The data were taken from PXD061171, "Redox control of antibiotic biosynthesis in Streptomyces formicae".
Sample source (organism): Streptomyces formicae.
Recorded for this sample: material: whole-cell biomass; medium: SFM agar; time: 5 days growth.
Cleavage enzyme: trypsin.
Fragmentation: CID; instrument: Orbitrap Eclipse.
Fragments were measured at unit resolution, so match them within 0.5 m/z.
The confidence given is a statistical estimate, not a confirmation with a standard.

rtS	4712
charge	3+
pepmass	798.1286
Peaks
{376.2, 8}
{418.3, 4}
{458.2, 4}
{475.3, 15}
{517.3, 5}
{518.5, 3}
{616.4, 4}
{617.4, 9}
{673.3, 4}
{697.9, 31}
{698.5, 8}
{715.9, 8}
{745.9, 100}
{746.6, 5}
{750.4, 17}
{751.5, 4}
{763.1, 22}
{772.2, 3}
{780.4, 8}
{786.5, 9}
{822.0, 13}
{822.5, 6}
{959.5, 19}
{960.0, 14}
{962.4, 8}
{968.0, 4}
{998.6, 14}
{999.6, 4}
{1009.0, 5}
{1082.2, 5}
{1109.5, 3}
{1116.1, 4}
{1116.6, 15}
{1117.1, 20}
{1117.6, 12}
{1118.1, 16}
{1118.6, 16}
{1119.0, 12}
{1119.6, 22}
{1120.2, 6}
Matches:
* [TMTpro]-AVPTLPDK[TMTpro]PDYEGILR: almost certain
Modified residues: a TMTpro tag on the N-terminus and a TMTpro tag on K8 | Chemical formula: C97[13C]14H180N22[15N]4O31 | Share of listed intensity explained: 34% | Backbone bonds with an ion: 9 of 15 | Order not shown by the fragments: P3-T4, P6-D7, P9-D10, Y11-E12, G13-L15
Fragment ions:
b1 376.2
y4 458.2
b2 475.3
b4 673.3
y9++ 697.9
b8++ 715.9
y6 750.4
y6 M+1 751.5
b5 786.5
b10++ 822.0
y14++ 960.0
y8 962.4
b12++ 968.0
b7 998.6
b7 M+1 999.6
y15++ 1009.0
b15++ 1109.5